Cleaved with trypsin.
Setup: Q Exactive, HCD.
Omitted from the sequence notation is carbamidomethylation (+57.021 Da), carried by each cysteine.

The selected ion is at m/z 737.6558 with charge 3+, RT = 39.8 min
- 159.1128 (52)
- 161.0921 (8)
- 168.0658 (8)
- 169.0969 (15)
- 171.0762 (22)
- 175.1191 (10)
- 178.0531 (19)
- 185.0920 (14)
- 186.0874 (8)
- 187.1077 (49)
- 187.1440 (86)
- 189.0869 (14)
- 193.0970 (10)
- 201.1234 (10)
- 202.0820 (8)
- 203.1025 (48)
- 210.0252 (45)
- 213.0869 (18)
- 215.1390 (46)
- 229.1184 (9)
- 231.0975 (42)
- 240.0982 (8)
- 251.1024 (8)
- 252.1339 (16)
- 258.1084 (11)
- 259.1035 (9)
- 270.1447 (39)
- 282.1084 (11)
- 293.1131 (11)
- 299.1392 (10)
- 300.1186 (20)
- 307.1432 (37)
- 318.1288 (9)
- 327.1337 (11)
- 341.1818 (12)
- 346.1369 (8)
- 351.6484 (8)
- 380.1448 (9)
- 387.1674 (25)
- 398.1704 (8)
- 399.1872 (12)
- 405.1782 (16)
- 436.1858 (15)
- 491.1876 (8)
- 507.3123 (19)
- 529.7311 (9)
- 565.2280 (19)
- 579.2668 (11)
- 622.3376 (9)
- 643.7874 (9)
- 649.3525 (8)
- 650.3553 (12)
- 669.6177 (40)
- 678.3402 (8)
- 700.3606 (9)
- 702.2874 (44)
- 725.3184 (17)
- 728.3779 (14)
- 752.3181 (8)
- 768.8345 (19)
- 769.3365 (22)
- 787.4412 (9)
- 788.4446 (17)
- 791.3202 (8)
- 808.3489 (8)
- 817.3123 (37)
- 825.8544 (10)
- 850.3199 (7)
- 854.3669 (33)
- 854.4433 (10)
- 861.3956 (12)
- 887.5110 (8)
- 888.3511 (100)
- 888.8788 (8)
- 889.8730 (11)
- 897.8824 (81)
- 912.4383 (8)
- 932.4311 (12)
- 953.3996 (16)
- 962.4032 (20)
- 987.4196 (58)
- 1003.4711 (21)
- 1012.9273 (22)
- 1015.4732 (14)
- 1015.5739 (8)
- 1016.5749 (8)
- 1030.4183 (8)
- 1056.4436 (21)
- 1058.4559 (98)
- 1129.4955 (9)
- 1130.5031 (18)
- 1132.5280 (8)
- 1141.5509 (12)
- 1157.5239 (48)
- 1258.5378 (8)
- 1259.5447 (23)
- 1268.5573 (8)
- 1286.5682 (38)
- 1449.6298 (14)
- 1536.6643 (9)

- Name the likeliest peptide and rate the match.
  1) VSTESGNSYEVAVADHEECK [0.99]

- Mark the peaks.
  888.3511 (y7) | 1058.4559 (y9) | 897.8824 (y16++) | 987.4196 (y8) | 159.1128 (a2) | 187.1077 (b2) | 1157.5239 (y10) | 203.1025 (int(TE-CO)) | 702.2874 (y5) | 231.0975 (int(TE)) | 270.1447 (b3-H2O) | 1286.5682 (y11) | 307.1432 (y2) | 817.3123 (y6) | 854.3669 (y15++) | 1012.9273 (y18++) | 171.0762 (int(ST-H2O)) | 769.3365 (y13++ isotope) | 1056.4436 (y19++) | 300.1186 (int(STE-H2O)) | 962.4032 (y17++) | 768.8345 (y13++) | 565.2280 (y4) | 213.0869 (int(TE-H2O)) | 725.3184 (y12++) | 953.3996 (y17-H2O++) | 436.1858 (y3) | 169.0969 (b2-H2O) | 1449.6298 (y12) | 189.0869 (int(ST)) | 399.1872 (b4-H2O) | 579.2668 (y10++) | 293.1131 (int(YE)) | 201.1234 (int(EV-CO)) | 825.8544 (y14++) | 318.1288 (int(STE)) | 643.7874 (y11++) | 380.1448 (int(SYE)) | 1536.6643 (y13) | 259.1035 (int(SGN)) | 229.1184 (int(EV)) | 529.7311 (y9++) | 346.1369 (int(SGNS)) | 1268.5573 (y11-H2O) | 351.6484 (y5++) | 202.0820 (int(NS)) | 251.1024 (int(SY)) | 161.0921 (int(ST-CO)) | 888.8788 (y16-H2O++)

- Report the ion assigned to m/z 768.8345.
  m/z 768.8345, ion y13++, the last 13 residues (SYEVAVADHEECK), charge 2+.

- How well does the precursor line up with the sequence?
  By calculation the m/z is 737.6551, which means an error of +1.0 ppm.

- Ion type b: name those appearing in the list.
  b2.

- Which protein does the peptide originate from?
  Platelet-derived growth factor (PDGF) family profile domain-containing protein (PLOB_00012854, A0ABN8R2A7), residues 115 to 134.